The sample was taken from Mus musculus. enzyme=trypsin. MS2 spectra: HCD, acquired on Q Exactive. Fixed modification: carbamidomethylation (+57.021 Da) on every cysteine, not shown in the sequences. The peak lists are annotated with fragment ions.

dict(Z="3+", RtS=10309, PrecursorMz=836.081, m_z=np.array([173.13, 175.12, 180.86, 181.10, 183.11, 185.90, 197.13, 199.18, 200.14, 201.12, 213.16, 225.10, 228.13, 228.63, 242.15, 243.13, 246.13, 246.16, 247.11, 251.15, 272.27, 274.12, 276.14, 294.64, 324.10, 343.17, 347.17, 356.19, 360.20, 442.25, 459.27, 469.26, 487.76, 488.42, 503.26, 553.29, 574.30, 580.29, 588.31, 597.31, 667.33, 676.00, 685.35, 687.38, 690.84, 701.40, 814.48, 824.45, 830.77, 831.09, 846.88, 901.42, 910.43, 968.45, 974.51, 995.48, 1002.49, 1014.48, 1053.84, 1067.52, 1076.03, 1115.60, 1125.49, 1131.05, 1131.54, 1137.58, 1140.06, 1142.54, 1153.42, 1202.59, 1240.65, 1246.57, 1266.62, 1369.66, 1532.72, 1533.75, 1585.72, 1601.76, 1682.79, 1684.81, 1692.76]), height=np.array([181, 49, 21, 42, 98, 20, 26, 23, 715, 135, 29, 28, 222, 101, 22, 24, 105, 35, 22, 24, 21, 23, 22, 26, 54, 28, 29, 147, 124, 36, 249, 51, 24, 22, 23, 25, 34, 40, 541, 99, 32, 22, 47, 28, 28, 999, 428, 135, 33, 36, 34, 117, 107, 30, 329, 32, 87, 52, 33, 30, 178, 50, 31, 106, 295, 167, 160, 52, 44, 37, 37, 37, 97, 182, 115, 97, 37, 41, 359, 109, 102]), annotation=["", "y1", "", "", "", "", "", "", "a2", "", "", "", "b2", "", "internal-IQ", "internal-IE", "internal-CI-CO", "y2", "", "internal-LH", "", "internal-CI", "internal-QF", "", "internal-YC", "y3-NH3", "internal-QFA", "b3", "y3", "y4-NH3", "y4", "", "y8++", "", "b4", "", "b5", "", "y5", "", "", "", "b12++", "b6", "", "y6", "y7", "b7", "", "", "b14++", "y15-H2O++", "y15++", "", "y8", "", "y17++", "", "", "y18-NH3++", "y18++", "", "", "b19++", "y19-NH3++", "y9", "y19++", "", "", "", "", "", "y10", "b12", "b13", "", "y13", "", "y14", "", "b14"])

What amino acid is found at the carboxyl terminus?
Residue: arginine (R).

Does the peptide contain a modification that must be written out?
No reportable modification.

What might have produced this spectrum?
NIQFALHPTSMEYCIIEVNAR
Chance of being right: 0.99
Alternative assignments: nothing close

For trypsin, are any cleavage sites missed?
Zero missed sites.

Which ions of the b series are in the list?
b2, b3, b4, b5, b6, b7, b12, b13, b14 and b19.

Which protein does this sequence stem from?
Carbamoyl-phosphate synthase [ammonia], mitochondrial (Cps1, Q8C196), residues 698 to 718.

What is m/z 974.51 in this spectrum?
The peak at m/z 974.51 comes from y8, that is, the last 8 residues (CIIEVNAR), charge 1+.